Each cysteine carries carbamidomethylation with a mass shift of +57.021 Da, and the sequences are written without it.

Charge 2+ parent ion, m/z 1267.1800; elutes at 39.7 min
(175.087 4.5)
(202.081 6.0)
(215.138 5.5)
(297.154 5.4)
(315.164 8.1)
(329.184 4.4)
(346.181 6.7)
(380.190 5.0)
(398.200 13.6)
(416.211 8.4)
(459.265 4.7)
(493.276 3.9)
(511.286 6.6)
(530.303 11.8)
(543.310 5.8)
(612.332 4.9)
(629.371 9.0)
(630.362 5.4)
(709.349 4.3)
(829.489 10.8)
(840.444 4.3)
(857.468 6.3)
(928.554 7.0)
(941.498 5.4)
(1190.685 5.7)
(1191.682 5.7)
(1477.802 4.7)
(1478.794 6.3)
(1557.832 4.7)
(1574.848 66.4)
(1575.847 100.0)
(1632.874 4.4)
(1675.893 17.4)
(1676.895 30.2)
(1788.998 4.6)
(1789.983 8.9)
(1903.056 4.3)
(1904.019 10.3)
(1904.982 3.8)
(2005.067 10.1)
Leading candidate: NSITLTN[Deamidated]LTPGTEYVVSIVALNGR, 70% / other, 30%
Precursor neutral mass: 2532.345 Da
Assignments:
202.081  b2
215.138  int IT
297.154  b3-18
315.164  b3
346.181  y3
398.200  b4-18
416.211  b4
459.265  y4
511.286  b5-18
530.303  y5
612.332  b6-18
629.371  y6
829.489  y8
840.444  b8-18
928.554  y9
941.498  b9-18
1190.685  y11
1191.682  y11 iso1
1477.802  y14
1478.794  y14 iso1
1557.832  y15-17
1574.848  y15
1575.847  y15 iso1
1675.893  y16
1676.895  y16 iso1
1788.998  y17
1904.019  y18
1904.982  b18
2005.067  y19

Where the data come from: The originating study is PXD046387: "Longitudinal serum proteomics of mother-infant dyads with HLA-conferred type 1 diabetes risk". The biological material was derived from Homo sapiens. The peptides come from proteins digested with trypsin. Spectra were acquired by HCD fragmentation; the instrument was Q Exactive HF.